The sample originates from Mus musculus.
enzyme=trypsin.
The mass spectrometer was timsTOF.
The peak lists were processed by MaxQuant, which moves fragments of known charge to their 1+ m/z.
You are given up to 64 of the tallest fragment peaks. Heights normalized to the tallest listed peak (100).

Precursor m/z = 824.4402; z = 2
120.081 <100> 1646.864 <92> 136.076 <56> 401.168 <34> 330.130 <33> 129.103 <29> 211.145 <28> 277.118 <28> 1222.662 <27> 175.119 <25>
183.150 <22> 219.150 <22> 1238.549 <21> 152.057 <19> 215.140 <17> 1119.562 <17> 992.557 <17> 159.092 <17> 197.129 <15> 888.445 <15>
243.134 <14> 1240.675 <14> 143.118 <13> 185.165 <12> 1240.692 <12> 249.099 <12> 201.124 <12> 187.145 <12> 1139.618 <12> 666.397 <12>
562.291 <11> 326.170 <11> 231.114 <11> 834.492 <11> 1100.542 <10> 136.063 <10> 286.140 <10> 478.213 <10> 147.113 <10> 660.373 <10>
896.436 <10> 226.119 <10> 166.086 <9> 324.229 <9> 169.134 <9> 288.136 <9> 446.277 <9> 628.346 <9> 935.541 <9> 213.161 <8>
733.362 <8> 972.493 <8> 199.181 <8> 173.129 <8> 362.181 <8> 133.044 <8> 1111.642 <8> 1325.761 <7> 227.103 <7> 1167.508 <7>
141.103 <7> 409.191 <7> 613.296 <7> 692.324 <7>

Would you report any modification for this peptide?
The answer is no.

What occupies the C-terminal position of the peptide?
Phenylalanine, F.

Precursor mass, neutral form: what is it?
1646.866 Da = 2 × (m/z − 1.00728).

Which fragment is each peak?
imm(F): 120.081
y1: 166.086
a2: 185.165
b2: 213.161
y2-H2O: 277.118
b6: 666.397
b8: 834.492
b9: 935.541
b10: 992.557
b11: 1139.618
b12-H2O: 1222.662
b12: 1240.675

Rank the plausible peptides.
LVARPEPATGFTLEF
Confidence: confident, 99%
Alternative assignments: none found

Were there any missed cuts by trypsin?
It has none.

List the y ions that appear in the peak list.
y1.